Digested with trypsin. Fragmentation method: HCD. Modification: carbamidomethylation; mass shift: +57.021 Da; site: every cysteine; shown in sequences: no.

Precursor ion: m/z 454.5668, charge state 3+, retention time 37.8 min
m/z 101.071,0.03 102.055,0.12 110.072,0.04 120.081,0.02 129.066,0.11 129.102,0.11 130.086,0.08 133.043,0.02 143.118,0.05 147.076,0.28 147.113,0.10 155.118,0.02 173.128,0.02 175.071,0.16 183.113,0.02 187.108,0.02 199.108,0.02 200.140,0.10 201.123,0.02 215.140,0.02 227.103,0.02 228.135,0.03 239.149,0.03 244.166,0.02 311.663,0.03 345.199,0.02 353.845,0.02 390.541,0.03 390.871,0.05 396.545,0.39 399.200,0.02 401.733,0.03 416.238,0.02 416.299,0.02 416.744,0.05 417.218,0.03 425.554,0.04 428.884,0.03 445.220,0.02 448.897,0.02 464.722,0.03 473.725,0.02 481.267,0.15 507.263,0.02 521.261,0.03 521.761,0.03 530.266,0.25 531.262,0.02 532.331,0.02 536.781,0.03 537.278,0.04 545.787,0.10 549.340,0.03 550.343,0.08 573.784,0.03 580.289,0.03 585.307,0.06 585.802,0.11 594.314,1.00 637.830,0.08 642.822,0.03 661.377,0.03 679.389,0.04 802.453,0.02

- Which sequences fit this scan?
  SSPEERERMIK
Conf.: 0.99

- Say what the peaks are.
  {"102.06": "immonium E", "129.10": "y(1)-H2O", "130.09": "y(1)-NH3", "147.08": "a(2)", "147.11": "y(1)", "175.07": "b(2)", "199.11": "internal-PE-CO", "227.10": "internal-PE", "396.55": "y(9)(3+)", "416.74": "y(6)(2+)", "425.55": "y(10)(3+)", "481.27": "y(7)(2+)", "536.78": "y(8)-H2O(2+)", "537.28": "y(8)-NH3(2+)", "545.79": "y(8)(2+)", "585.31": "y(9)-H2O(2+)", "585.80": "y(9)-NH3(2+)", "594.31": "y(9)(2+)", "637.83": "y(10)(2+)"}